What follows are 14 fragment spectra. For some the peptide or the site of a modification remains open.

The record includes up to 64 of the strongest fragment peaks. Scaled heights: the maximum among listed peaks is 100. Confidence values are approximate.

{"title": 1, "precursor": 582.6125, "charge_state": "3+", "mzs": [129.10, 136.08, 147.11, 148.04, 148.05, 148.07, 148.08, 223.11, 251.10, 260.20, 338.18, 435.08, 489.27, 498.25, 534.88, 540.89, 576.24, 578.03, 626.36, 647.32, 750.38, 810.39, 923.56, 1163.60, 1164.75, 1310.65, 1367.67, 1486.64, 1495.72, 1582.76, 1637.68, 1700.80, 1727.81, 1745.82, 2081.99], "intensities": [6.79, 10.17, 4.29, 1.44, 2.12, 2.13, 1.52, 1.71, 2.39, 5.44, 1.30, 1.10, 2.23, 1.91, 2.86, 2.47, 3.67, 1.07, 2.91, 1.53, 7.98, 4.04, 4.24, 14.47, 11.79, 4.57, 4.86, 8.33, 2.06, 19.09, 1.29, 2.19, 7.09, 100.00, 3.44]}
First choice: YSQKEDK[Carbamidomethyl]YEEEIK, probability 45% / YSQK[Carbamidomethyl]EDKYEEEIK, probability 10% / YSQKE[Carbamidomethyl]DKYEEEIK, probability 5% / YSQKED[Carbamidomethyl]KYEEEIK, probability 5% / something else, probability 35%
Ion assignments (first sequence): 129.10 -> y1-H2O, 136.08 -> imm. Y, 147.11 -> y1, 223.11 -> a2, 251.10 -> b2, 260.20 -> y2, 647.32 -> y5, 810.39 -> y6, 1367.67 -> y10, 1486.64 -> b11, 1495.72 -> y11, 1582.76 -> y12, 1745.82 -> precursor

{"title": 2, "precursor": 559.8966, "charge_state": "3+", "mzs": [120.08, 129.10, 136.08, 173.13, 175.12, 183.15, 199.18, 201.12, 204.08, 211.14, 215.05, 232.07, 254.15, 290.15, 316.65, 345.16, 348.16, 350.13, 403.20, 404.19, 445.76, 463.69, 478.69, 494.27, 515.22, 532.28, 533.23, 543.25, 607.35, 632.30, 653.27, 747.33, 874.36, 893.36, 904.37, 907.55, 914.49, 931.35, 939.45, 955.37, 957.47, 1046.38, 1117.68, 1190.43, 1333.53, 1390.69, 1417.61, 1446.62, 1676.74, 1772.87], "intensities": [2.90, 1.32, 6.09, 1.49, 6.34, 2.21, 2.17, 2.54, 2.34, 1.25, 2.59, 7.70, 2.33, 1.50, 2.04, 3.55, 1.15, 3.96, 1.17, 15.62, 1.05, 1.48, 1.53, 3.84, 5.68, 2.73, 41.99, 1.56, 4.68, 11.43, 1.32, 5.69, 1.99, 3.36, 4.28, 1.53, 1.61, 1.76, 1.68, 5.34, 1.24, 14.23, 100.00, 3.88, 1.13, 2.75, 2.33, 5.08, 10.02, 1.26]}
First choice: no confident match

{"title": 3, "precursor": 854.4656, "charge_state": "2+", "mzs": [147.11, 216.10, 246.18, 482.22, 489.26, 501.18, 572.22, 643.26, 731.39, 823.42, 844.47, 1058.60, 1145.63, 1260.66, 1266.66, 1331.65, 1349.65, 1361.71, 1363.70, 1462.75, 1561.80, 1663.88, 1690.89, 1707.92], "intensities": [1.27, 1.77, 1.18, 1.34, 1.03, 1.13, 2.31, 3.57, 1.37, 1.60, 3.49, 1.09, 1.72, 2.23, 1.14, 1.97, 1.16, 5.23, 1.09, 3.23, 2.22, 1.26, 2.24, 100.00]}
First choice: ITNLTQQLEQASIVK plus a sodium ion in place of a proton (+21.982 Da), site not determined, probability 40% / something else, probability 60%
Ion assignments: 147.11 -> y1, 246.18 -> y2, 1266.66 -> y11, 1331.65 -> b12-H2O, 1349.65 -> b12, 1361.71 -> y12-H2O, 1462.75 -> b13, 1561.80 -> b14, 1707.92 -> precursor

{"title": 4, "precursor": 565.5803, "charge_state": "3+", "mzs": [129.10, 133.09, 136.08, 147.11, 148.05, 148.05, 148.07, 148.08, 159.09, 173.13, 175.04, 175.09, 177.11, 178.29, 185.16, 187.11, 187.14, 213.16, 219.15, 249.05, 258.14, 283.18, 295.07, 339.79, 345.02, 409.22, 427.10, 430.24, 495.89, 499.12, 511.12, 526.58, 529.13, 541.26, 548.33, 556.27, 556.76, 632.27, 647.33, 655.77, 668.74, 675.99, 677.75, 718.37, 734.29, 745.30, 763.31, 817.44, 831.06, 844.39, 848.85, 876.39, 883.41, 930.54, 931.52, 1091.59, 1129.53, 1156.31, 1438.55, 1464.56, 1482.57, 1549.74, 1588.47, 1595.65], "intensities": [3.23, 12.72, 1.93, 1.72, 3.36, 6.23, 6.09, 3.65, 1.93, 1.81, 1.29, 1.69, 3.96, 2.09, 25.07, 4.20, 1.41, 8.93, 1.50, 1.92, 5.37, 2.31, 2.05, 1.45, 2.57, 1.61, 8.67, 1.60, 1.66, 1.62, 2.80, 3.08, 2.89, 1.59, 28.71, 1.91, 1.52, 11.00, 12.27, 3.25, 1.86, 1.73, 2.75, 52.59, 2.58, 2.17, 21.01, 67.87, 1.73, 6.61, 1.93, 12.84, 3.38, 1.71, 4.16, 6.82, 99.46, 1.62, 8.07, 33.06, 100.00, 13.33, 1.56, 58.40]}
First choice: not identified

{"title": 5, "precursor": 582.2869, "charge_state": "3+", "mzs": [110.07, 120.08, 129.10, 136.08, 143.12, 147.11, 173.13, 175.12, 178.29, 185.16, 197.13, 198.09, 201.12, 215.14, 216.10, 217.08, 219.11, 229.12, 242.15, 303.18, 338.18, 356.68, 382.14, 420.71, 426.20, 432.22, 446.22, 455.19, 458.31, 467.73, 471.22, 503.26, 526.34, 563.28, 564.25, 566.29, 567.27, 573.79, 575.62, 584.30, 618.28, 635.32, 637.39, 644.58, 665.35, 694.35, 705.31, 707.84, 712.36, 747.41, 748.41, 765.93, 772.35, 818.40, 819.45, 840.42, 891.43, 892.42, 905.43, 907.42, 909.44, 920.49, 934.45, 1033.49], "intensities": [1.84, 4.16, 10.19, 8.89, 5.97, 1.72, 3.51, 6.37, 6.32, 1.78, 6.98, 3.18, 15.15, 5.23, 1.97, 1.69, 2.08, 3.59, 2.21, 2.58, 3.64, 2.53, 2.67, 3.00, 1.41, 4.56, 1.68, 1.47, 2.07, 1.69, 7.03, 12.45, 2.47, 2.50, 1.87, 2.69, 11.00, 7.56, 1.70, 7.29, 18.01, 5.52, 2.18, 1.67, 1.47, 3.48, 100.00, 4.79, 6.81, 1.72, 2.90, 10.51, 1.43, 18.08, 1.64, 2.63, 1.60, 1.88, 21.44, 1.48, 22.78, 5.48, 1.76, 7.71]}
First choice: QIS[Formyl]NLQQSISDAEQR, probability 80% / [Formyl]-QISNLQQSISDAEQR, probability 5% / something else, probability 15%
Ion assignments (first sequence): 173.13 -> internal SI-CO, 175.12 -> y1, 198.09 -> internal QS-H2O, 201.12 -> internal SI, 216.10 -> internal QS, 229.12 -> internal IS[Formyl], 242.15 -> b2, 303.18 -> y2, 432.22 -> y3, 471.22 -> b4, 503.26 -> y4, 566.29 -> b5-H2O, 567.27 -> b5-NH3, 584.30 -> b5, 618.28 -> y5, 694.35 -> b6-H2O, 705.31 -> y6, 712.36 -> b6, 818.40 -> y7, 840.42 -> b7, 905.43 -> y8, 909.44 -> b8-H2O, 1033.49 -> y9

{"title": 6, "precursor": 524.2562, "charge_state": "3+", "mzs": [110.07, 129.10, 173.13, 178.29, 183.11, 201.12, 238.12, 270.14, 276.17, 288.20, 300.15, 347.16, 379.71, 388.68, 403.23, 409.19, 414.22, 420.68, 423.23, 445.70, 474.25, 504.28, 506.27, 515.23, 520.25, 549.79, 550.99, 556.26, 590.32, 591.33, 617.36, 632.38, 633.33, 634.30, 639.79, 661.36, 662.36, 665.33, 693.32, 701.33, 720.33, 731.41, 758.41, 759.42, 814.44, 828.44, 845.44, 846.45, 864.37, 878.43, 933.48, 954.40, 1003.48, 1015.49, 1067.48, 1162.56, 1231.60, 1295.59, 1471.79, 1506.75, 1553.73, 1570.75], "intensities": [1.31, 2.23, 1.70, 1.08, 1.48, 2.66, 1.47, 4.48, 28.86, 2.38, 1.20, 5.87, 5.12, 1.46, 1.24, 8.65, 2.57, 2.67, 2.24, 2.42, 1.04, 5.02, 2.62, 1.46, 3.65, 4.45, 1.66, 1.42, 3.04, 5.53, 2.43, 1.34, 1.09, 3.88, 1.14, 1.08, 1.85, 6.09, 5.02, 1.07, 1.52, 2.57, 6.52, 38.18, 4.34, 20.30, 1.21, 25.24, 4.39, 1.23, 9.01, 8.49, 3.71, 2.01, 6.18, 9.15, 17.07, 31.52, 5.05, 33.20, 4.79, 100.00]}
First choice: RHDFHM[Oxidation]NILDTR, probability 99%
Modifications: oxidation on M6
Elemental formula: C66H103N23O20S
Mass error: -0.2 ppm
Bonds covered: 7 of 11
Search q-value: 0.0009
Ion assignments: 110.07 -> imm. H, 276.17 -> y2, 347.16 -> b5^2, 409.19 -> b3, 420.68 -> b6^2, 504.28 -> y4, 556.26 -> b4, 617.36 -> y5, 639.79 -> b10-NH3^2, 665.33 -> a5, 693.32 -> b5, 731.41 -> y6, 814.44 -> y7-CH4SO, 878.43 -> y7, 954.40 -> b7, 1003.48 -> b8-CH4SO, 1015.49 -> y8, 1067.48 -> b8, 1162.56 -> y9, 1231.60 -> b10-CH4SO, 1295.59 -> b10, 1570.75 -> precursor

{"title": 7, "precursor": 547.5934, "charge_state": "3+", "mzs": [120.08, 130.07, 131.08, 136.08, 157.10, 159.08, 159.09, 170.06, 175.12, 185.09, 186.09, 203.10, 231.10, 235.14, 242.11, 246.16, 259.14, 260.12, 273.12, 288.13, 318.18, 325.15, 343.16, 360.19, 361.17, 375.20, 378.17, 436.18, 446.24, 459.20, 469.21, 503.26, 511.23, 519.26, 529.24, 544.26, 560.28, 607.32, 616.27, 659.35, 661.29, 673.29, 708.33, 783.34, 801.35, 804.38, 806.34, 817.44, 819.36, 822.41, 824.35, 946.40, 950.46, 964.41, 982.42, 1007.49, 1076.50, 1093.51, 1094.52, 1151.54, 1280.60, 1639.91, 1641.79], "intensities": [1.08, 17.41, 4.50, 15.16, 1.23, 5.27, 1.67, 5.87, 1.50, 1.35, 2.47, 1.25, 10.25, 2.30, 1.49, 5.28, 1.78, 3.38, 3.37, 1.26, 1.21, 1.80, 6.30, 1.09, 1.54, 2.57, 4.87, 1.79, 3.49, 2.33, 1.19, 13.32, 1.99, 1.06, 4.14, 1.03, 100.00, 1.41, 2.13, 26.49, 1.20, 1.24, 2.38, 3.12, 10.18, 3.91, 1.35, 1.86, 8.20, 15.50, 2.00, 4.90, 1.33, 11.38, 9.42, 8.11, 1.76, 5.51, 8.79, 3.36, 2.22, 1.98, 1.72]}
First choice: FLPNSGDSTLAMC[Carbamidomethyl]AR via the M+1 peak, probability 35% / something else, probability 65%
Ion assignments: 120.08 -> imm. F, 175.12 -> y1, 246.16 -> y2, 801.35 -> b8-NH3, 804.38 -> y7-H2O, 822.41 -> y7

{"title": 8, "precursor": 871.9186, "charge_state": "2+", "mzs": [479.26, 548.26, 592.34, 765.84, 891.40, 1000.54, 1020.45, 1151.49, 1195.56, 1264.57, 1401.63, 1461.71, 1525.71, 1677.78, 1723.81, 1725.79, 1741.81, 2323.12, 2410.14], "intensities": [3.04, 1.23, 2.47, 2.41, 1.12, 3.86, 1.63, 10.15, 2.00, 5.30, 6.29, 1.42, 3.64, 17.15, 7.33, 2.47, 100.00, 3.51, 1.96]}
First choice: no confident match

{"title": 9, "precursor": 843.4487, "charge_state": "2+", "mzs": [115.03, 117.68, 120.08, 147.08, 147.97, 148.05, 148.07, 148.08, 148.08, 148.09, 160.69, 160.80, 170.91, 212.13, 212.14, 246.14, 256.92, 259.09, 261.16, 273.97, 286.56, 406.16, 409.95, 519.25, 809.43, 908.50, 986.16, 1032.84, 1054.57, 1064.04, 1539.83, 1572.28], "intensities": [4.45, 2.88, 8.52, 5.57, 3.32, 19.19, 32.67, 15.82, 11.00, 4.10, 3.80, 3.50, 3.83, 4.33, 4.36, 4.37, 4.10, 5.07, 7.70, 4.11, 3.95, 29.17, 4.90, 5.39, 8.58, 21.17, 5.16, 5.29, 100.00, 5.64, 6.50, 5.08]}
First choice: EEFLIPIYHQVAVQ, probability 85% / something else, probability 15%
Modifications: none
Elemental formula: C80H120N18O22
Mass error: +0.2 ppm
Bonds covered: 6 of 13
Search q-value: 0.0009
Ion assignments: 120.08 -> imm. F, 147.08 -> y1, 246.14 -> y2, 259.09 -> b2, 261.16 -> internal FL, 406.16 -> b3, 519.25 -> b4, 1054.57 -> y9, 1539.83 -> b13

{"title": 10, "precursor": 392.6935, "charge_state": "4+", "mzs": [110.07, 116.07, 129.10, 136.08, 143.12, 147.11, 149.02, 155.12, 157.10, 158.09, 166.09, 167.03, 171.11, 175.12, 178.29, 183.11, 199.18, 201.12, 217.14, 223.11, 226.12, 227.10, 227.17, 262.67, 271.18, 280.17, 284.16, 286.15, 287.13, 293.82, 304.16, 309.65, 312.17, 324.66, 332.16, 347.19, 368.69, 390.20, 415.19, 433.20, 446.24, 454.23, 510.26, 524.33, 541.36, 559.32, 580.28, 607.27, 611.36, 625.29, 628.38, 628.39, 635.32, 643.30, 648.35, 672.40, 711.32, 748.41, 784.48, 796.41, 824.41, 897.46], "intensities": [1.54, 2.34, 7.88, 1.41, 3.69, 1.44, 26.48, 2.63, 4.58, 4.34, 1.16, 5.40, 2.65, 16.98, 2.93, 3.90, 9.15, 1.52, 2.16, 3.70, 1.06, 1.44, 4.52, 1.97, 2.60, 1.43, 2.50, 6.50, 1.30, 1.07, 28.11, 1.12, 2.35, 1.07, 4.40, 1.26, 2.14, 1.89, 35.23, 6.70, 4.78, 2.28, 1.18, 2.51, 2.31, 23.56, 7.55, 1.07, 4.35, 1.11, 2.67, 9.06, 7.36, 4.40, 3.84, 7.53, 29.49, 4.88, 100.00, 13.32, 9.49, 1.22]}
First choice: NKHEAMITD[Dehydrated]LEER, probability 65% / NKHEAMIT[Dehydrated]DLEER, probability 10% / NKHEAMITDLE[Dehydrated]ER, probability 10% / something else, probability 15%
Ion assignments (first sequence): 110.07 -> imm. H, 158.09 -> y1-NH3, 175.12 -> y1, 226.12 -> b2-NH3, 286.15 -> y2-H2O, 287.13 -> y2-NH3, 304.16 -> y2, 415.19 -> y3-H2O, 433.20 -> y3, 454.23 -> b8-H2O^2, 580.28 -> b5, 625.29 -> y5-H2O, 643.30 -> y5, 711.32 -> b6, 796.41 -> a7, 824.41 -> b7

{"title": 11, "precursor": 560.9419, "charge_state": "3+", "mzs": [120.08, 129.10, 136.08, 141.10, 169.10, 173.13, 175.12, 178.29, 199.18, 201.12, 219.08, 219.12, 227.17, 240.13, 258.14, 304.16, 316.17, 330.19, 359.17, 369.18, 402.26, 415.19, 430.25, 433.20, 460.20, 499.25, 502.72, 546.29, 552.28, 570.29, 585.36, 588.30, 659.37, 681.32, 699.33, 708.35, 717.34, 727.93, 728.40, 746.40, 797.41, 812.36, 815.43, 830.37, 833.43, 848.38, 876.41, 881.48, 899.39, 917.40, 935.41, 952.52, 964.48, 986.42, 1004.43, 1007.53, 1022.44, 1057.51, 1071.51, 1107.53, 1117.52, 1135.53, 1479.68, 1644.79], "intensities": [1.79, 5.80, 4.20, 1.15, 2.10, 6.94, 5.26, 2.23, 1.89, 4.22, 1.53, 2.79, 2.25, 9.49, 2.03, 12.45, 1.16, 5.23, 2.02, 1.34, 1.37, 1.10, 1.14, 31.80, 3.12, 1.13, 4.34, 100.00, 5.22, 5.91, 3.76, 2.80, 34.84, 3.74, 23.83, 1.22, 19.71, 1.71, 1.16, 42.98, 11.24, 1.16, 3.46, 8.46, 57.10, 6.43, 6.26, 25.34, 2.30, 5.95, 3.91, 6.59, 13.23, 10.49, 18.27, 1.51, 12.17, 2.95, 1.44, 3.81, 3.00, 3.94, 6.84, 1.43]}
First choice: no peptide assigned

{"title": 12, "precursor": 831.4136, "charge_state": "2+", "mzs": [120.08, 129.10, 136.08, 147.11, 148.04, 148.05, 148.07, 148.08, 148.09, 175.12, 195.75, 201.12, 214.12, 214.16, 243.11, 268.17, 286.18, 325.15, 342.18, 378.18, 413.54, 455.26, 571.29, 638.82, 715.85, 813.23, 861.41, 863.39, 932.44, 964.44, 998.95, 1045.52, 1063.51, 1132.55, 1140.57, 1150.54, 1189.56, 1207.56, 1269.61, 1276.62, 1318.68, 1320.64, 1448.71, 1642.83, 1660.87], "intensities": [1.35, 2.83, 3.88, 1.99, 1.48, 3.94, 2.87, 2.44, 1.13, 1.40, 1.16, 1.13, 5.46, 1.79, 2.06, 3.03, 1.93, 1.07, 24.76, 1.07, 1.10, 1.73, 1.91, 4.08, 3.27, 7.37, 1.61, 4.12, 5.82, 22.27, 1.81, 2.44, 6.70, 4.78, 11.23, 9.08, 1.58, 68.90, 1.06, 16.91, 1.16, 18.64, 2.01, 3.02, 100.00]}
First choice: VNQIGSVTES[Formyl]LQAC[Carbamidomethyl]K, probability 45% / VNQIGSVTES[Formyl]IQAC[Carbamidomethyl]K, probability 45% / something else, probability 10%
Ion assignments (first sequence): 129.10 -> y1-H2O, 147.11 -> y1, 201.12 -> internal VT, 214.12 -> b2, 243.11 -> internal NQ, 325.15 -> b3-NH3, 342.18 -> b3, 378.18 -> y3, 455.26 -> b4, 715.85 -> y13-H2O^2, 863.39 -> y7, 964.44 -> y8, 1063.51 -> y9, 1150.54 -> y10, 1189.56 -> y11-H2O, 1207.56 -> y11, 1320.64 -> y12, 1448.71 -> y13

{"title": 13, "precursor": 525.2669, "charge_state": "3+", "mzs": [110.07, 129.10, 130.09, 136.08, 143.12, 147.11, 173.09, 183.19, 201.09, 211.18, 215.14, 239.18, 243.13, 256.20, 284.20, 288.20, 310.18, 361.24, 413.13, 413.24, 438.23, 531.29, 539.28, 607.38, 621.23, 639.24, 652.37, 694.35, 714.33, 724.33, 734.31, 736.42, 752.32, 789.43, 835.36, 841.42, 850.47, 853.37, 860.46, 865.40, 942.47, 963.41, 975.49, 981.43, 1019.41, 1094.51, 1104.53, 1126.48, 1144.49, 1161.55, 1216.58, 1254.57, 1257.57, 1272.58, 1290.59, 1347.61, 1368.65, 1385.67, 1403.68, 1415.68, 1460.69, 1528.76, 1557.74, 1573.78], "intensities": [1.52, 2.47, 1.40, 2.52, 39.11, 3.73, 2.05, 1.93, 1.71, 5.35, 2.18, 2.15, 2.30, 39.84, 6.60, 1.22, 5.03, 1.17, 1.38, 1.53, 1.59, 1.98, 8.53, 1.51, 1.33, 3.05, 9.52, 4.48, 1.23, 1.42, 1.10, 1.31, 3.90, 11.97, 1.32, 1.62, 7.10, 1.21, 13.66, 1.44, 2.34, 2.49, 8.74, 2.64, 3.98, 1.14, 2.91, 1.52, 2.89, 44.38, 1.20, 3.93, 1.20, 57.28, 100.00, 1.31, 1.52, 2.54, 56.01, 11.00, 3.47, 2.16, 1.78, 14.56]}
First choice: [Carbamidomethyl]-LLEGEDAHLTQYK, probability 70% / something else, probability 30%
Ion assignments: 110.07 -> imm. H, 129.10 -> y1-H2O, 130.09 -> y1-NH3, 136.08 -> imm. Y, 143.12 -> a1, 147.11 -> y1, 215.14 -> internal LT, 243.13 -> internal LE, 256.20 -> a2, 284.20 -> b2, 310.18 -> y2, 413.24 -> b3, 438.23 -> y3, 539.28 -> y4, 652.37 -> y5, 714.33 -> b6, 789.43 -> y6, 860.46 -> y7, 975.49 -> y8, 1104.53 -> y9, 1161.55 -> y10, 1272.58 -> y11-H2O, 1290.59 -> y11, 1385.67 -> y12-H2O, 1403.68 -> y12, 1573.78 -> precursor

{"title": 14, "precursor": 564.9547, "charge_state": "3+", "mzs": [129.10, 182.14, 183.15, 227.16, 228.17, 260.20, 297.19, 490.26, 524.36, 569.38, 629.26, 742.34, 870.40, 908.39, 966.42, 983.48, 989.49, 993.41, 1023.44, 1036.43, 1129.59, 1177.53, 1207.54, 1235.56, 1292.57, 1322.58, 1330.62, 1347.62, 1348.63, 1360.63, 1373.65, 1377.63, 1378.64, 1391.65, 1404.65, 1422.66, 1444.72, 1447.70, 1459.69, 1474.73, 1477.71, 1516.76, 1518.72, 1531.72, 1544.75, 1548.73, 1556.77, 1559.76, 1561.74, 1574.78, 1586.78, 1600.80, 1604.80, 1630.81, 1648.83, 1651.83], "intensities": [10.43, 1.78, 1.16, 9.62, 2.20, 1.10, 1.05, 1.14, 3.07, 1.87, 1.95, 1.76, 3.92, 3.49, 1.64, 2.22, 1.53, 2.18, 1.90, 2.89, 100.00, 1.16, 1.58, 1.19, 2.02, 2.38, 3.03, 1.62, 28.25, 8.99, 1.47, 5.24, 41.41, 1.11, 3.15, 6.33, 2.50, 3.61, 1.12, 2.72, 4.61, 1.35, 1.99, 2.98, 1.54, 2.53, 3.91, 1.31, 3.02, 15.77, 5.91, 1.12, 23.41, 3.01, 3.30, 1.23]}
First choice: no peptide assigned

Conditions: Taxon: Mus musculus. The protease used was trypsin. Mass spectrometer: Orbitrap Fusion Lumos. The peak lists were processed by MaxQuant, which moves fragments of known charge to their 1+ m/z.